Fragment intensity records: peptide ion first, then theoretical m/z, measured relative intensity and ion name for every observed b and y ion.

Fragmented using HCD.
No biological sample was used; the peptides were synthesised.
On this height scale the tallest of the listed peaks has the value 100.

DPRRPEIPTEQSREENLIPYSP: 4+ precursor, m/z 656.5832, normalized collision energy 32
116.071: 100 (y1)
203.103: 59 (y2)
721.038: 26 (b18(3+))
607.634: 22 (b15(3+))
463.219: 18 (y4)
910.948: 5 (b15(2+))
1081.053: 4 (b18(2+))
213.087: 4 (b2)
807.743: 3 (b20(3+))
753.389: 3 (b19(3+))
366.166: 3 (y3)
836.754: 2 (b21(3+))
836.766: 2 (y21(3+))
376.196: 1 (b6(2+))
525.289: 1 (b4)

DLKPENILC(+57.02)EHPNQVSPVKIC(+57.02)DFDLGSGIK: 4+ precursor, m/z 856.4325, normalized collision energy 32
1022.839: 100 (y27(3+))
1111.509: 66 (y10)
574.356: 53 (y6)
1037.536: 48 (y19(2+))
1224.593: 42 (y11)
836.451: 34 (y8)
951.478: 31 (y9)
147.113: 29 (y1)
676.848: 28 (y12(2+))
461.272: 24 (y5)
774.908: 24 (y14(2+))
1307.144: 21 (y23(2+))
1036.017: 20 (b18(2+))
1250.602: 19 (y22(2+))
689.383: 18 (y7)
818.424: 18 (y15(2+))
894.441: 14 (b15(2+))
844.907: 13 (b14(2+))
937.957: 13 (b16(2+))
1352.688: 13 (y12)
692.026: 12 (y19(3+))
357.213: 12 (b3)
947.474: 11 (y25(3+))
317.218: 11 (y3)
810.436: 11 (b7)
950.458: 11 (b24(3+))
404.250: 11 (y4)
1635.841: 10 (y15)
871.765: 10 (y23(3+))
229.118: 10 (b2)
1106.065: 9 (y20(2+))
989.009: 9 (y18(2+))
612.800: 8 (y11(2+))
1349.652: 8 (b11)
990.488: 8 (y26(3+))
931.988: 8 (y17(2+))
1548.809: 7 (y14)
697.352: 7 (b6)
1212.593: 7 (b10)
675.330: 6 (b11(2+))
260.197: 6 (y2)
1420.707: 6 (y25(2+))
909.460: 6 (y24(3+))
867.958: 6 (y16(2+))
583.309: 5 (b5)
771.407: 5 (b20(3+))
1170.586: 5 (y21(2+))
737.712: 5 (y20(3+))
1100.065: 5 (b19(2+))
986.483: 4 (b17(2+))
1083.550: 4 (b9)
780.877: 4 (b13(2+))
726.382: 4 (y13(2+))
1451.756: 4 (y13)
834.070: 3 (y22(3+))
556.258: 3 (y10(2+))
625.640: 2 (b16(3+))

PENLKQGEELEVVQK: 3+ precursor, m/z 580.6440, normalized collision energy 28
757.415: 100 (y13(2+))
821.936: 60 (y14(2+))
227.103: 50 (b2)
147.113: 45 (y1)
602.351: 41 (y5)
634.312: 36 (b11(2+))
715.435: 31 (y6)
733.380: 28 (b13(2+))
374.240: 28 (y3)
683.846: 27 (b12(2+))
844.477: 26 (y7)
454.230: 25 (b4)
473.308: 25 (y4)
1030.542: 23 (y9)
513.249: 22 (b9(2+))
275.171: 21 (y2)
341.146: 21 (b3)
643.851: 21 (y11(2+))
1158.600: 18 (y10)
700.393: 17 (y12(2+))
582.325: 16 (b5)
569.791: 16 (b10(2+))
448.727: 14 (b8(2+))

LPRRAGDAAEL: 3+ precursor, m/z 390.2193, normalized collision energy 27
519.278: 100 (b10(2+))
454.757: 53 (b9(2+))
383.720: 26 (b7(2+))
132.102: 25 (y1)
419.238: 21 (b8(2+))
262.177: 1 (b4(2+))

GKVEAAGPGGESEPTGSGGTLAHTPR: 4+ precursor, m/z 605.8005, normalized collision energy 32
626.326: 100 (y13(2+))
417.886: 42 (y13(3+))
527.275: 26 (y11(2+))
577.799: 24 (y12(2+))
581.315: 13 (y5)
510.278: 12 (y4)
1169.543: 11 (b13)
373.219: 10 (y3)
953.469: 10 (b11)
1053.544: 10 (y11)
613.330: 10 (b7)
272.172: 10 (y2)
556.309: 9 (b6)
909.490: 8 (y9)
824.426: 7 (b10)
498.765: 7 (y10(2+))
186.124: 6 (b2)
455.249: 6 (y9(2+))
734.363: 6 (y15(2+))
694.399: 6 (y6)
1040.501: 6 (b12)
1154.591: 5 (y12)
603.290: 5 (y19(3+))
485.272: 4 (b5)
414.235: 4 (b4)
767.405: 4 (b9)
852.469: 4 (y8)
255.643: 3 (y4(2+))
996.522: 3 (y10)
795.447: 3 (y7)
690.847: 3 (y14(2+))
855.906: 2 (y18(2+))
291.161: 2 (y5(2+))
622.298: 2 (y20(3+))
477.238: 2 (b11(2+))
285.192: 2 (b3)
1251.644: 2 (y13)
520.754: 2 (b12(2+))
175.119: 2 (y1)
827.395: 1 (y17(2+))
347.703: 1 (y6(2+))
585.275: 1 (b13(2+))
426.738: 1 (y8(2+))
798.884: 1 (y16(2+))
398.227: 1 (y7(2+))
412.717: 1 (b10(2+))
710.383: 1 (b8)
384.206: 1 (b9(2+))
385.535: 1 (y12(3+))
904.432: 1 (y19(2+))

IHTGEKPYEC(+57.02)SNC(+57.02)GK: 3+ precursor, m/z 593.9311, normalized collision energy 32
765.322: 100 (y13(2+))
251.150: 79 (b2)
1114.429: 75 (y9)
725.271: 21 (y6)
714.798: 21 (y12(2+))
854.313: 20 (y7)
557.718: 19 (y9(2+))
621.766: 16 (y10(2+))
1017.376: 13 (y8)
565.240: 12 (y5)
204.134: 11 (y2)
364.165: 10 (y3)
352.198: 9 (b3)
833.851: 8 (y14(2+))
147.113: 5 (y1)
478.208: 5 (y4)
538.262: 3 (b5)
1242.524: 2 (y10)
666.357: 2 (b6)
686.287: 2 (y11(2+))
363.139: 2 (y6(2+))
1055.516: 1 (b9)
708.814: 1 (b12(2+))

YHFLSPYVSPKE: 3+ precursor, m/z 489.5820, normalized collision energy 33
373.208: 100 (y3)
460.240: 84 (y4)
648.314: 65 (b5)
301.130: 53 (b2)
559.309: 49 (y5)
448.198: 46 (b3)
276.155: 42 (y2)
908.430: 20 (b7)
722.372: 19 (y6)
410.216: 19 (y7(2+))
148.060: 17 (y1)
561.282: 15 (b4)
745.367: 12 (b6)
819.425: 8 (y7)
187.108: 5 (y3(2+))
324.661: 4 (b5(2+))
230.624: 3 (y4(2+))
280.158: 2 (y5(2+))

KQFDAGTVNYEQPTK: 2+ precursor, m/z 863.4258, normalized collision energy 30
345.213: 100 (y3)
1469.691: 63 (y13)
1136.558: 41 (y10)
1207.595: 38 (y11)
879.421: 30 (y7)
1381.638: 30 (b12)
1322.622: 29 (y12)
519.256: 23 (b4)
1253.580: 20 (b11)
978.489: 19 (y8)
790.373: 18 (b14(2+))
473.272: 17 (y4)
257.161: 16 (b2)
147.113: 15 (y1)
590.293: 14 (b5)
847.431: 14 (b8)
404.229: 13 (b3)
602.314: 13 (y5)
765.378: 13 (y6)
1079.537: 12 (y9)
961.474: 12 (b9)
1597.749: 11 (y14)
248.160: 9 (y2)
799.378: 9 (y14(2+))
748.362: 8 (b7)
1124.537: 8 (b10)
647.315: 7 (b6)
627.293: 2 (b11(2+))
562.772: 2 (b10(2+))
1579.739: 1 (b14)
481.241: 1 (b9(2+))

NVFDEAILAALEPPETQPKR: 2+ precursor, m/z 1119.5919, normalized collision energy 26
952.521: 100 (y8)
1081.564: 26 (y9)
1044.536: 22 (b10)
973.499: 19 (b9)
1265.685: 18 (y11)
789.378: 17 (b7)
1194.648: 16 (y10)
1286.663: 15 (b12)
1336.722: 15 (y12)
676.294: 14 (b6)
902.462: 13 (b8)
1157.620: 11 (b11)
1449.806: 11 (y13)
400.267: 6 (y3)
175.119: 4 (y1)
1013.036: 3 (y18(2+))
605.257: 3 (b5)
881.989: 2 (y16(2+))
214.119: 2 (b2)
1562.890: 2 (y14)
629.373: 1 (y5)
361.187: 1 (b3)
476.214: 1 (b4)
939.502: 1 (y17(2+))

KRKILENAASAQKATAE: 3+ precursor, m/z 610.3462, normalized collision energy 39
148.060: 100 (y1)
477.298: 59 (b8(2+))
512.817: 41 (b9(2+))
219.098: 40 (y2)
519.277: 39 (y5)
441.780: 37 (b7(2+))
768.509: 32 (b6)
805.405: 30 (y8)
384.758: 26 (b6(2+))
639.466: 22 (b5)
591.851: 22 (b11(2+))
647.336: 18 (y6)
655.881: 18 (b12(2+))
556.333: 18 (b10(2+))
876.442: 17 (y9)
526.382: 16 (b4)
882.552: 16 (b7)
285.203: 13 (b2)
320.237: 13 (b5(2+))
718.373: 12 (y7)
413.298: 11 (b3)
755.447: 10 (b14(2+))
953.589: 10 (b8)
1024.626: 9 (b9)
1182.695: 7 (b11)
1310.754: 6 (b12)
263.695: 3 (b4(2+))

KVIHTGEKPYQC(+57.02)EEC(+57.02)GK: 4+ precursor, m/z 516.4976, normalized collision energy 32
782.281: 100 (y6)
645.629: 92 (y16(3+))
793.335: 75 (y13(2+))
742.811: 74 (y12(2+))
364.165: 68 (y3)
493.208: 65 (y4)
574.912: 61 (y14(3+))
639.626: 61 (b16(3+))
622.250: 49 (y5)
204.134: 44 (y2)
612.607: 37 (y15(3+))
478.314: 35 (b4)
147.113: 31 (y1)
1170.455: 27 (y9)
239.660: 26 (b4(2+))
649.779: 22 (y10(2+))
385.217: 17 (b10(3+))
585.731: 16 (y9(2+))
427.903: 15 (b11(3+))
524.261: 14 (b13(3+))
861.864: 13 (y14(2+))
391.644: 11 (y6(2+))

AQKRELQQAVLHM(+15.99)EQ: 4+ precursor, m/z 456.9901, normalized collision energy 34
110.071: 100 (immonium H)
427.746: 54 (b7(2+))
491.775: 41 (b8(2+))
527.294: 41 (b9(2+))
200.103: 39 (b2)
468.269: 38 (b12(3+))
633.370: 35 (b11(2+))
576.828: 31 (b10(2+))
147.076: 22 (y1)
854.484: 21 (b7)
517.280: 18 (b13(3+))
701.899: 14 (b12(2+))
726.426: 14 (b6)
363.716: 13 (b6(2+))
285.500: 12 (b7(3+))
673.297: 12 (y5)
560.295: 11 (b14(3+))
613.342: 9 (b5)
560.213: 6 (y4)
1265.732: 6 (b11)
307.174: 5 (b5(2+))
328.198: 5 (b3)
423.154: 4 (y3)
982.543: 3 (b8)
772.366: 3 (y6)
1053.580: 2 (b9)
1152.648: 2 (b10)
351.865: 2 (b9(3+))